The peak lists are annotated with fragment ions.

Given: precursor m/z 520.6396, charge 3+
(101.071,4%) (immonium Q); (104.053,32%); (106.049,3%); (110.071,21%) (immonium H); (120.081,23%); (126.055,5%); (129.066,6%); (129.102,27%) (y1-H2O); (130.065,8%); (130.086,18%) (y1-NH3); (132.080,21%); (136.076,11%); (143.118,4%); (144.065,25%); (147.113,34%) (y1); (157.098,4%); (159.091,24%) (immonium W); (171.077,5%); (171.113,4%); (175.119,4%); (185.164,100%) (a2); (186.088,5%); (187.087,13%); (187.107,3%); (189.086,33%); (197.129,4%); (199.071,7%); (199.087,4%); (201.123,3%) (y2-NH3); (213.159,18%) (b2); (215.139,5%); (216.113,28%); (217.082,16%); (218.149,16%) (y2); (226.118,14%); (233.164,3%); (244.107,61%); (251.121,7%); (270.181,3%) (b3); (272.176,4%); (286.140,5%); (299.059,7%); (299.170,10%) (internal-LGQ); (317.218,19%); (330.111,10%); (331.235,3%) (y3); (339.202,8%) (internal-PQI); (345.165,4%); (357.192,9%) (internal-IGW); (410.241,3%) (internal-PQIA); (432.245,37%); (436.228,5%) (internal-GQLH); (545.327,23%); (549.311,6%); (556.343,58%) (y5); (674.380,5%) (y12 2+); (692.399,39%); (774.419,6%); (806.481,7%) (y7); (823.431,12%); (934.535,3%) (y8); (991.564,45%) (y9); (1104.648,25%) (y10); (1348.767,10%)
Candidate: VIGWLGQLHPQIAK
ID confidence: 99%
Modifications: none | Chemical formula: C74H118N20O17 | Bond coverage: 10 of 13 | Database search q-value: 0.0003

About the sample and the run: Digest: trypsin. Data were collected on Q Exactive. Charge deconvolution was applied to those fragments whose charge was readable.